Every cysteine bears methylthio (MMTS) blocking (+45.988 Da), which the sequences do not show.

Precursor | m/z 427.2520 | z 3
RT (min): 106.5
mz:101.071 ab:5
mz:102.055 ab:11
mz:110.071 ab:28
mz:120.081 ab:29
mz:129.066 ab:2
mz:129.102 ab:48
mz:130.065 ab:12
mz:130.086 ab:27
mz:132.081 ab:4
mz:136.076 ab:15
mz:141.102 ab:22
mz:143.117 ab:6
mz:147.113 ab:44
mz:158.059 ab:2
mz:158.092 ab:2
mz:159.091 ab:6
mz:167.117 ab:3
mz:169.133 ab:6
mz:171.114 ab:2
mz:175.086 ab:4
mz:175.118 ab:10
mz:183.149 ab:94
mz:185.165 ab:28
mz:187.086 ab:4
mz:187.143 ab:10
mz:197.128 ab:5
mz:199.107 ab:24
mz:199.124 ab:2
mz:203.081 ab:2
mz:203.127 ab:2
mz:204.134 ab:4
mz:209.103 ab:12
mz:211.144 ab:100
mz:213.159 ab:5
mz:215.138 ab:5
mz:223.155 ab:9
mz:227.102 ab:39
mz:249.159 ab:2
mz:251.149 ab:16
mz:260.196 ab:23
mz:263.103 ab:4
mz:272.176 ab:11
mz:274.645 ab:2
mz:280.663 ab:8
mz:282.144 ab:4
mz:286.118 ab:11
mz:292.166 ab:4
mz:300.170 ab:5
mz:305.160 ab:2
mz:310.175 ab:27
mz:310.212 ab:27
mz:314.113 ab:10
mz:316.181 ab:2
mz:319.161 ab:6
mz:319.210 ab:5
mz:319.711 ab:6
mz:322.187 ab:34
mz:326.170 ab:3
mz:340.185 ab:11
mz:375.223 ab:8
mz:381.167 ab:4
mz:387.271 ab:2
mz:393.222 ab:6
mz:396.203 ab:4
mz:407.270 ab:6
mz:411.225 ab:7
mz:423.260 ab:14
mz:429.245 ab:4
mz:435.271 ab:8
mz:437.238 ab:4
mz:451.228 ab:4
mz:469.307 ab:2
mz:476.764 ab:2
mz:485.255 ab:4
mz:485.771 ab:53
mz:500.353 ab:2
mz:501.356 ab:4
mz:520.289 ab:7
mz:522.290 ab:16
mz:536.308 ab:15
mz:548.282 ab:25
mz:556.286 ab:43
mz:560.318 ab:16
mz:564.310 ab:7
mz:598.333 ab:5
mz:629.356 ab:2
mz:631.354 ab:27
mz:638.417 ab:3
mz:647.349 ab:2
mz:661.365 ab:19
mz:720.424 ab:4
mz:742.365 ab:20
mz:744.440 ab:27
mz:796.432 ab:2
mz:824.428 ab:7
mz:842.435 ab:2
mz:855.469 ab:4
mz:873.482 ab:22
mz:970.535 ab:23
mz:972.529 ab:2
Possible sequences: {"PLVPEIAHIYK": "99%"}
Theoretical neutral mass: 1278.7336 Da
Precursor error: +0.4 ppm
Intensity explained: 70%
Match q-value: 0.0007
Source protein: Ubiquitin-conjugating enzyme E2 4 (UBC4, P15731)
Taxon: Saccharomyces cerevisiae
Neutral mass: 1278.734 Da
Cleavage: one end was not made by the enzyme
Assignments: 102.055 = imm E; 110.071 = imm H; 129.102 = y1-H2O; 130.086 = y1-NH3; 136.076 = imm Y; 147.113 = y1; 169.133 = VP-CO internal; 183.149 = a2; 185.165 = LV-CO internal; 197.128 = VP internal; 199.107 = PE-CO internal; 209.103 = AH internal; 211.144 = b2; 213.159 = LV internal; 223.155 = HI-CO internal; 227.102 = PE internal; 251.149 = HI internal; 280.663 = y4^2; 292.166 = y2-H2O; 310.175 = y2; 310.212 = b3; 316.181 = y5^2; 322.187 = IAH internal; 326.170 = VPE internal; 340.185 = PEI internal; 411.225 = PEIA internal; 423.260 = y3; 429.245 = b8^2; 435.271 = IAHI internal; 451.228 = EIAH internal; 476.764 = y8-H2O^2; 485.771 = y8^2; 536.308 = b5; 548.282 = PEIAH internal; 560.318 = y4; 631.354 = y5; 661.365 = PEIAHI internal; 720.424 = b7; 744.440 = y6; 855.469 = y7-H2O; 873.482 = y7; 970.535 = y8

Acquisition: Species sampled: Saccharomyces cerevisiae. Protease: trypsin. Acquisition instrument: Q Exactive.